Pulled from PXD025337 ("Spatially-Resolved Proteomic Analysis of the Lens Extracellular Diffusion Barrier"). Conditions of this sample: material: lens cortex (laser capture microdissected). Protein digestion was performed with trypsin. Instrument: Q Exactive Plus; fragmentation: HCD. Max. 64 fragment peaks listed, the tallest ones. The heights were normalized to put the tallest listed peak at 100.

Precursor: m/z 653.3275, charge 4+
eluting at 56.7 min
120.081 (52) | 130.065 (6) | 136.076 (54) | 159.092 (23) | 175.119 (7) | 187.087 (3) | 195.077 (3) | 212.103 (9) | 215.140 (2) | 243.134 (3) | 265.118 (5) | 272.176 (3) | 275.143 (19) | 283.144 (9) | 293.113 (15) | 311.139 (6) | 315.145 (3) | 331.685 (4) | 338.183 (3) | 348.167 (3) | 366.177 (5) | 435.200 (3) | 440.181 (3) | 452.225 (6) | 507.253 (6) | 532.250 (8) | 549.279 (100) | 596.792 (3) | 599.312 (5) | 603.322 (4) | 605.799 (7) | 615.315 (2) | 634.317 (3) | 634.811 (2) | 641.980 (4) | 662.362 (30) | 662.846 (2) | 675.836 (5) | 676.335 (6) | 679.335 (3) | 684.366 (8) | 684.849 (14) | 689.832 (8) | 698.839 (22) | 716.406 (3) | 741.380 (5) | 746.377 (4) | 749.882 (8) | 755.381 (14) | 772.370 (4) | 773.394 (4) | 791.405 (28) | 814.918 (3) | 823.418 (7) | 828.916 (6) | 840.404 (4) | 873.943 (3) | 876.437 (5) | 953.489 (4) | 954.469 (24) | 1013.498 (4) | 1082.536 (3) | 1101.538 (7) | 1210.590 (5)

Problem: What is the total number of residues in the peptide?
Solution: 21 residues long.

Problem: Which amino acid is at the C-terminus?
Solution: R, that is, arginine.

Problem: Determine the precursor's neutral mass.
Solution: 2609.281 Da; that is (m/z − 1.00728) times 4.

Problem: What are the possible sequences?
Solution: EVHSC[+57.0215]KVLEGAWIFYELPNYR, 0.99

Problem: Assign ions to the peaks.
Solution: 120.081: imm F; 136.076: imm Y; 159.092: imm W; 175.119: y1; 212.103: internal-PN; 215.140: internal-LE-CO; 243.134: internal-LE; 265.118: internal-YE-CO; 275.143: y4²⁺; 283.144: internal-FY-CO; 293.113: internal-YE; 311.139: internal-FY; 315.145: internal-GAW; 331.685: y5²⁺; 338.183: y2; 348.167: b3-H2O; 366.177: b3; 435.200: b4-H2O; 440.181: internal-FYE; 452.225: y3; 532.250: y4-NH3; 549.279: y4; 596.792: b11-H2O²⁺; 605.799: b11²⁺; 662.362: y5; 689.832: b12-H2O²⁺; 698.839: b12²⁺; 746.377: b13-H2O²⁺; 755.381: b13²⁺; 773.394: y6-H2O; 791.405: y6; 828.916: b14²⁺; 840.404: b7; 953.489: b8; 954.469: y7; 1082.536: b9; 1101.538: y8; 1210.590: b11

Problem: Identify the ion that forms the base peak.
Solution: mz=549.279; ion=y4; description=the last 4 residues (PNYR), charge 1+